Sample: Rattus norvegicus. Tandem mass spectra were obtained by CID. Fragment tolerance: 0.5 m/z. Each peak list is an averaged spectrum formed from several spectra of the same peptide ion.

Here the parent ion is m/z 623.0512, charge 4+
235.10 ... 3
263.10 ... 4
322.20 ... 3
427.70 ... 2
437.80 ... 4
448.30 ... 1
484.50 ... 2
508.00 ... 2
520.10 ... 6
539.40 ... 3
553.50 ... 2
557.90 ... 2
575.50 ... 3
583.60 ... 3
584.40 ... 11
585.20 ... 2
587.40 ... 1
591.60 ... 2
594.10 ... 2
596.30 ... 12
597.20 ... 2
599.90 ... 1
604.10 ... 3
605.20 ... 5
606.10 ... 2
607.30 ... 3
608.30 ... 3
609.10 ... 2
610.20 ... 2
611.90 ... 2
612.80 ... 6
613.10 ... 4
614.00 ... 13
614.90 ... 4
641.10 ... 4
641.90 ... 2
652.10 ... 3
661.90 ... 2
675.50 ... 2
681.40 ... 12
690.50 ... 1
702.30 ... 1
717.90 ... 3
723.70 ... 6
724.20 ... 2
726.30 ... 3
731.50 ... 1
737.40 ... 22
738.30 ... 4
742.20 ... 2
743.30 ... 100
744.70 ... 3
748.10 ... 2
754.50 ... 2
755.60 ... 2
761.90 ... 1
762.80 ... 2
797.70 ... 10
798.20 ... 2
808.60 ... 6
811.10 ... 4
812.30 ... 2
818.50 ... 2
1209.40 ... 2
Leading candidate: VYWSDSKEDVIEAIKYDGTDR (firm, 99%)
Modifications: none
Elemental formula: C110H165N27O39
Calculated mass: 2488.1758 Da
Cleavages seen: 7 of 20
Protein: Low-density lipoprotein receptor-related protein 2 (Lrp2, P98158)
Protein positions: 4246-4266
Organism: Rattus norvegicus
Peak annotations: a2 at 235.10; b2 at 263.10; y10^2 at 584.40; b10-18^2 at 596.30; b10^2 at 605.20; y16^3 at 614.00; y11^2 at 641.10; y17^3 at 652.10; b11^2 at 661.90; y19-18^3 or y19-17^3 at 737.40; y19^3 at 743.30; y13^2 at 748.10; y20^3 at 797.70